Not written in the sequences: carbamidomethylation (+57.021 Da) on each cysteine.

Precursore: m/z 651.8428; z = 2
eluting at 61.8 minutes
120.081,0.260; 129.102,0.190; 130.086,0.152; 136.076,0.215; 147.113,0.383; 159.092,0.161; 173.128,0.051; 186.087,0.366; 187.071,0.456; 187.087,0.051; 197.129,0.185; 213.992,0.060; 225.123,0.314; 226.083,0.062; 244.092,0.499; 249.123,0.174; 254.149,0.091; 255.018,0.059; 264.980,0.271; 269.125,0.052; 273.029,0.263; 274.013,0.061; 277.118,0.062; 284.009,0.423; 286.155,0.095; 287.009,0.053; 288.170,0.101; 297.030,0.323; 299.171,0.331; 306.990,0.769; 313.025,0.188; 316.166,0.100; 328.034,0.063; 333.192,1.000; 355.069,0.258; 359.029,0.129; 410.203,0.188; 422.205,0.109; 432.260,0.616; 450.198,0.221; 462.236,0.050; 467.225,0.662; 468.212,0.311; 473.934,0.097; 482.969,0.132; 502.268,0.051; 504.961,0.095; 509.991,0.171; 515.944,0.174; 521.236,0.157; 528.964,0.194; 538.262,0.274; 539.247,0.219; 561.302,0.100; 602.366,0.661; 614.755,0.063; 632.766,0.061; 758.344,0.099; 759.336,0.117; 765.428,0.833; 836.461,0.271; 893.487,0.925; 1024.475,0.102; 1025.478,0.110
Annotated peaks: 333.19 y2; 893.49 y8; 765.43 y6; 467.23 b5; 602.37 y5; 432.26 y3; 147.11 y1; 186.09 int(GQ); 299.17 int(LGQ); 225.12 b2; 538.26 b6; 836.46 y7; 450.20 b5-NH3; 136.08 imm. Y; 129.10 y1-H2O; 410.20 b4; 197.13 a2; 159.09 imm. W; 521.24 b6-NH3; 130.09 y1-NH3; 316.17 y2-NH3; 758.34 b8; 286.16 int(VW); 254.15 a3
Possible identities:
1) [Gln->pyro-Glu]-QLGQGAYGIVWK 0.99
Modifications: cyclisation to pyroglutamate on the N-terminus; Elemental formula: C62H91N15O16; Calculated monoisotopic mass: 1301.6768 Da; Matched intensity: 55%; Bonds covered: 9 of 11; Protein: Mitogen-activated protein kinase 15 (MAPK15, Q8TD08); Protein positions: 18-29; Taxon: Homo sapiens; Order not shown by the fragments: Q1-L2, G3-Q4

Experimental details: The origin of the sample is Homo sapiens. The digesting enzyme was trypsin. Fragmentation = HCD.